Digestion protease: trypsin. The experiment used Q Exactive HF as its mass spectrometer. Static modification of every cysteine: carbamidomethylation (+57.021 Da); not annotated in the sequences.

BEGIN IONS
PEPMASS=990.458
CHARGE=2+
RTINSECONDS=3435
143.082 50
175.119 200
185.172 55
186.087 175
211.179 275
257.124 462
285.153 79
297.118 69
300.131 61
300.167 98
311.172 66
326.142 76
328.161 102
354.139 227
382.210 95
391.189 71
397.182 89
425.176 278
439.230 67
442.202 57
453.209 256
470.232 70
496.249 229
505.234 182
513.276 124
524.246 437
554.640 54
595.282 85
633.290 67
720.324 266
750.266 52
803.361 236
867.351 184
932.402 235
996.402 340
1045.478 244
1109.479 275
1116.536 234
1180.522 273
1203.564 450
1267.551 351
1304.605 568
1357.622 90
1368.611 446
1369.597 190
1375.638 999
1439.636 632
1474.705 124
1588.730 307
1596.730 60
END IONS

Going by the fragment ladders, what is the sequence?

Converting the precursor at m/z 990.458 (2+) to neutral mass gives 1978.901 Da.

y ladder as read from the C-terminus, with water plus a proton (19.018) as the base:
y1 175.119: +156.101 = R
y3 391.189: +216.070 = a mass that would fit D + T, or E + S
y4 505.234: +114.045 = N
y5 633.290: +128.056 = Q
y6 720.324: +87.034 = S
y7 867.351: +147.027 = M(+15.99)
y8 996.402: +129.051 = E
y9 1109.479: +113.077 = L/I
y10 1180.522: +71.043 = A
y11 1267.551: +87.029 = S
y12 1368.611: +101.060 = T
y13 1439.636: +71.025 = A
Step from the last y ion to MH+: 540.27 = an unread stretch

Series: b; read from: N-terminus; start: a proton (1.007):
b2 143.082: +142.075 = a mass that would fit A + A
b3 257.124: +114.042 = N
b4 328.161: +71.037 = A
b? 442.202: +114.041 = a mass that would fit N, or G + G

Joining the ladders at b 442.202 and y 1439.636: 99.08 = V

Together the steps give {142.075}NA{114.041}VATSALEM[Oxidation]SQN{216.070}R, with each open stretch written as its mass. I and L are not distinguished.

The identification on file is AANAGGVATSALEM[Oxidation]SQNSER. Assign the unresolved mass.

The gap of 142.075 is AA, calculated 142.074.
The gap of 114.041 is GG, calculated 114.043.
The gap of 216.070 is SE, calculated 216.075.
The peptide's calculated mass is 1978.901 Da.

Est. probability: 99%
What each peak is: b2 at 143.082 | y1 at 175.119 | int AN at 186.087 | b3 at 257.124 | int AGGV at 285.153 | int NAGG at 300.131 | a4 at 300.167 | b4 at 328.161 | y3 at 391.189 | b6-17 at 425.176 | b6 at 442.202 | y4 at 505.234 | b7-17 at 524.246 | b8-17 at 595.282 | y5 at 633.290 | y6 at 720.324 | y7-64 at 803.361 | y7 at 867.351 | y8-64 at 932.402 | y8 at 996.402 | y9 at 1109.479 | y10 at 1180.522 | y11 at 1267.551 | y12-64 at 1304.605 | y12 at 1368.611 | y13-64 at 1375.638 | y13 at 1439.636 | y14-64 at 1474.705